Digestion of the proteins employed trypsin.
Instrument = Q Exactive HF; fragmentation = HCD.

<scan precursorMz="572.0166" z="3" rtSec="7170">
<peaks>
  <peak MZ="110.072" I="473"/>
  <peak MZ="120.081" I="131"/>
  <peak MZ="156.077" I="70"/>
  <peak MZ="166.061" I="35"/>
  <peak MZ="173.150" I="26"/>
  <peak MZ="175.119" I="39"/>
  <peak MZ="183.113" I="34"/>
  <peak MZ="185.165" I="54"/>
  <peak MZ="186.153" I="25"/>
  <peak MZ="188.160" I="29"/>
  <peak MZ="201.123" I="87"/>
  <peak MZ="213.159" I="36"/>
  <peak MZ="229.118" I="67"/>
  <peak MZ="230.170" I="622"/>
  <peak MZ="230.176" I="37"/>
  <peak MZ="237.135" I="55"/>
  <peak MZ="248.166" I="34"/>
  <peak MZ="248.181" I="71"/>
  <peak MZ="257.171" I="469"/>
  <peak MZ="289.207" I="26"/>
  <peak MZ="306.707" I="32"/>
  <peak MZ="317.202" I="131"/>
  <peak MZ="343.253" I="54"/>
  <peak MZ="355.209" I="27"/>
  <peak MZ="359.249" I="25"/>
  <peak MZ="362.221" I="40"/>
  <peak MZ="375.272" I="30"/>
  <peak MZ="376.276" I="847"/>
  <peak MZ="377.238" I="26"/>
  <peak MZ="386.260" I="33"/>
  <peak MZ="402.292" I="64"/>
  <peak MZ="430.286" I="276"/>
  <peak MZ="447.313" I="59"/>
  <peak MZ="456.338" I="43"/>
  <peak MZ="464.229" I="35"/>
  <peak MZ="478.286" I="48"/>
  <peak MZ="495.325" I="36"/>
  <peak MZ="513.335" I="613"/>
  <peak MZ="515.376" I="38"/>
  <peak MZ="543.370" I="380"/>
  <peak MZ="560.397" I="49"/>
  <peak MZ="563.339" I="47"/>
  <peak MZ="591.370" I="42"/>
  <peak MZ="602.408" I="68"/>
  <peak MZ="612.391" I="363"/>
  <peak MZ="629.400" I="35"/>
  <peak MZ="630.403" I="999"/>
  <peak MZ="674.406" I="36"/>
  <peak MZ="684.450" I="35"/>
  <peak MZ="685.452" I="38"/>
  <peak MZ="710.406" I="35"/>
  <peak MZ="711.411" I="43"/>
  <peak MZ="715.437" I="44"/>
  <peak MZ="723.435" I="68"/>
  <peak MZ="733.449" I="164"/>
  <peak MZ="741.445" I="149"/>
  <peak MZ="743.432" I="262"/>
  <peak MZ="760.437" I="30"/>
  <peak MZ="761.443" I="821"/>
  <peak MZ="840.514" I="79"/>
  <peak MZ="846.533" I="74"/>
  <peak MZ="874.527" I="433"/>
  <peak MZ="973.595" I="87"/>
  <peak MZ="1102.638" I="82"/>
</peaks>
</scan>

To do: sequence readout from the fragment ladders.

Precursor m/z 572.0166 at 3+ works out to 1713.028 Da neutral mass.

In the y series, reading runs from the C-terminus and begins at water plus a proton (19.018):
y1 376.276: +357.258 = K(+229.16)
y2 513.335: +137.059 = H
y4 741.445: +228.110 = a gap, perhaps D + L/I, or E + V, or M + P
y5 840.514: +99.069 = V
Gap from the last y ion to MH+: 873.52 = a stretch of undetermined residues

Stepping through the b ions from the N-terminus, beginning from a proton (1.007):
b1 317.202: +316.195 = S with the terminal +229.16
b2 430.286: +113.084 = L/I
b3 543.370: +113.084 = L/I
b4 630.403: +87.033 = S
b5 761.443: +131.040 = M
b6 874.527: +113.084 = L/I
b7 973.595: +99.068 = V
b8 1102.638: +129.043 = E
From the last b ion up to MH+ less water: 593.39 = a stretch of undetermined residues

The complement of y 513.335 lies 99.07 from b 1102.638: V

The match is the peptide [TMT6plex]-SLLSMLVEVHK[TMT6plex]. Its calculated mass is 1713.026 Da. The steps do not tell L from I, so the letters chosen there are not shown by the ladders.

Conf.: 99%
Fragment assignments:
110.072 imm H
183.113 internal-LS-H2O
185.165 internal-LV-CO
201.123 internal-LS
213.159 internal-LV
229.118 internal-VE
230.170 tag ion
237.135 internal-VH
257.171 y2 2+
289.207 a1
306.707 y3 2+
317.202 b1
359.249 y1-NH3
362.221 y4-H2O 2+
376.276 y1
402.292 a2
430.286 b2
495.325 y2-H2O
513.335 y2
515.376 a3
543.370 b3
602.408 a4
630.403 b4
723.435 y4-H2O
733.449 a5
741.445 y4
743.432 b5-H2O
761.443 b5
840.514 y5
846.533 a6
874.527 b6
973.595 b7
1102.638 b8